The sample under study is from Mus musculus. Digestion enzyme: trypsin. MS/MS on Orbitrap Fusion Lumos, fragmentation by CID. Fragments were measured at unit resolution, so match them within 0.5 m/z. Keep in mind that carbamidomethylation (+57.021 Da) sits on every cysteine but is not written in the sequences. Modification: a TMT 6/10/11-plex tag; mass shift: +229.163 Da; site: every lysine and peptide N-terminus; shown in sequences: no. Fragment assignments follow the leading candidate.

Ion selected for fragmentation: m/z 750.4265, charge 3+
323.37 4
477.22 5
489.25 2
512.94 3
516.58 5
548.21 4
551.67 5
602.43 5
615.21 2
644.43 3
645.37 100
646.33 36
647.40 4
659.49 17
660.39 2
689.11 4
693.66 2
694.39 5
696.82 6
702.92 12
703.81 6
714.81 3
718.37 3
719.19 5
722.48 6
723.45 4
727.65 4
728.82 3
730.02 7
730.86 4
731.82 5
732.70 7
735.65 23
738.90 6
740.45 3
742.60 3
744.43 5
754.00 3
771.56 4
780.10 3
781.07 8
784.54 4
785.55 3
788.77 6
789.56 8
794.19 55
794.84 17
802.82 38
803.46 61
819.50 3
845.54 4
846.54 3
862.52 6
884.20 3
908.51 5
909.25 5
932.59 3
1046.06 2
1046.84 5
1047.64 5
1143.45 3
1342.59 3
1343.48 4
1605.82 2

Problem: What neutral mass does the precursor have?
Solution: 2248.258 Da, which is the difference m/z − 1.00728 multiplied by 3.

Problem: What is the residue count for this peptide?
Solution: 15 residues in total.

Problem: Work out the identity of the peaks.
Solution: 323.37 is y4^2+ | 477.22 is y2 | 602.43 is b7^2+ | 645.37 is y4 | 646.33 is y4 M+1 | 659.49 is b8^2+ | 702.92 is y12^2+ or b9^2+ | 794.19 is b11-18^2+ | 794.84 is b11-17^2+ | 802.82 is b11^2+ | 932.59 is y7

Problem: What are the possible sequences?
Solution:
* KEEGEATNSTVPATK - 99%

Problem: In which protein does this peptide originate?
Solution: Cyclic nucleotide-gated channel beta-1 (Cngb1, E1AZ71), residues 524 to 538.

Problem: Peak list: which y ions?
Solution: y2, y4 and y7.

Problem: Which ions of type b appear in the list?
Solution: b7, b8 and b11.

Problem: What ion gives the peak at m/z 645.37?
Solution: The ion observed at m/z 645.37 is y4. It represents the last 4 residues (PATK), charge 1+.